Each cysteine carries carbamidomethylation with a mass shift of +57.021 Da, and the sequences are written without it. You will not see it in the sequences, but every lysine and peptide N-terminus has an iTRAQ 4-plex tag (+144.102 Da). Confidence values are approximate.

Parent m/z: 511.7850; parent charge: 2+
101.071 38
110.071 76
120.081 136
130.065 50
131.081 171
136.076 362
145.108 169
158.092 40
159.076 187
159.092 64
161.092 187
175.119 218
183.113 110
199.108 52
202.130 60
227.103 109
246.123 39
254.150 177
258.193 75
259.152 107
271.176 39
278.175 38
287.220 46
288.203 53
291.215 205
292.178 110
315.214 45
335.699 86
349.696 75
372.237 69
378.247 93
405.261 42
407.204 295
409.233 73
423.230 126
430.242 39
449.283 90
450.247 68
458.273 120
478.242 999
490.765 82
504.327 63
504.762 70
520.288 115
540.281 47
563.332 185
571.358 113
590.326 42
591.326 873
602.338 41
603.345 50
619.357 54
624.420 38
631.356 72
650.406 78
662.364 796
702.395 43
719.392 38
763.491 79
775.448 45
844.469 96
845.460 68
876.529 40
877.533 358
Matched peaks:
- 120.081: immonium F
- 131.081: int SA-CO
- 145.108: cleaved tag
- 159.076: int SA
- 161.092: y2
- 292.178: b1
- 407.204: b2
- 450.247: a3
- 478.242: b3
- 563.332: a4
- 591.326: b4
- 662.364: b5
- 775.448: b6
- 844.469: b7-H2O
- 845.460: b7-NH3
Top hit: FN[Deamidated]AIALSAA
Chance of being right: 0.99
Modified residues: deamidation on N2 | Formula: C44[13C]3H75N10[15N]O14 | Calculated monoisotopic mass: 1021.5566 Da | Error: -1.1 ppm | Share of listed intensity explained: 51% | Bonds covered: 7 of 8 | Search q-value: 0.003 | Measured neutral mass: 1021.555 Da | Residues whose order the peaks leave open: none

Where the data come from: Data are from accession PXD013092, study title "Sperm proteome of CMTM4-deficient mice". The specimen is from Mus musculus. Sample details: material: sperm; itraq mix: Cmtm4 knockout and wild type. Digestion protease: trypsin. Instrument: Q Exactive.